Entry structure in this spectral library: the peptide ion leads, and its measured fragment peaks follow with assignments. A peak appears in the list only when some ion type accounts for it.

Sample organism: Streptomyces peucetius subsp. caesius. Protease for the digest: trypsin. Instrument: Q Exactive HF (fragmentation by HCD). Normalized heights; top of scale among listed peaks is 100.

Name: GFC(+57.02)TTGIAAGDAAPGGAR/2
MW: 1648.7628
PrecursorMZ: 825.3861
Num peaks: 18
120.081 12 imm F
133.043 30 imm C(cam)
175.120 23 y(1)
226.118 14 int(APG)
355.160 23 int(DAAP)
365.126 12 b(3)
440.223 17 y(5)-17
457.250 50 y(5)
528.286 10 y(6)
599.328 47 y(7)
714.347 12 y(8)
771.375 47 y(9)
842.409 43 y(10)
913.450 100 y(11)
1026.526 16 y(12)
1083.555 46 y(13)
1184.603 21 y(14)
1285.647 17 y(15)
Chance of being right: 90%